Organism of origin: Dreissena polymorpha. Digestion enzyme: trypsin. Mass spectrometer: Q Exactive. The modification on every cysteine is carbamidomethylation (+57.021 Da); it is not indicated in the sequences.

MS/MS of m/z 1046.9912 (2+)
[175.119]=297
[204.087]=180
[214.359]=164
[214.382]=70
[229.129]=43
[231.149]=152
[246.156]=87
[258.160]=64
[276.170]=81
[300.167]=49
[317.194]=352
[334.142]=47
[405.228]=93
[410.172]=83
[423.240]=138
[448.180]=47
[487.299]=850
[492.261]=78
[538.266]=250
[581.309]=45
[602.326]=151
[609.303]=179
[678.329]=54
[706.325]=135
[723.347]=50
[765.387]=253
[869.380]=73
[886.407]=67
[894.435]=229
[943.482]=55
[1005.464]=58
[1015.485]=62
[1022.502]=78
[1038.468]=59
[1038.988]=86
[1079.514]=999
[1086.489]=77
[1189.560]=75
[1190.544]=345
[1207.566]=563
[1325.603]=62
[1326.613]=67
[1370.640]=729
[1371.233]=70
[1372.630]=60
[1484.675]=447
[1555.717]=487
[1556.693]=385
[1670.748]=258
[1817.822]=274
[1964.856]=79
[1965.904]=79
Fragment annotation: {"175.119": "y1 +R", "246.156": "y2 +A", "317.194": "y3 +A", "487.299": "y5 +AV", "602.326": "y6 +D", "765.387": "y7 +Y", "894.435": "y8 +E", "1022.502": "y9 +Q", "1079.514": "y10 +G", "1207.566": "y11 +Q", "1370.640": "y12 +Y", "1484.675": "y13 +N", "1555.717": "y14 +A", "1670.748": "y15 +D", "1817.822": "y16 +F", "1964.856": "y17 +F", "276.170": "b2 +KF", "423.240": "b3 +F", "538.266": "b4 +D", "609.303": "b5 +A", "723.347": "b6 +N", "886.407": "b7 +Y", "229.129": "y2-NH3", "300.167": "y3-NH3", "1005.464": "y9-NH3", "1189.560": "y11-H2O", "1190.544": "y11-NH3", "258.160": "b2-H2O", "405.228": "b3-H2O", "706.325": "b6-NH3", "869.380": "b7-NH3", "581.309": "a5", "1038.468": "p-NH3^2", "334.142": "int. FDA", "410.172": "int. FFD", "448.180": "int. FDAN"}
Top candidate: KFFDANYQGQEYDAVAAR [99%]
Chemical formula: C94H133N25O30
Error: +1.4 ppm
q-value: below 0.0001
Protein match: Microtubule-associated protein RP/EB family member 1 (DPMN_155014, A0A9D4J7I1)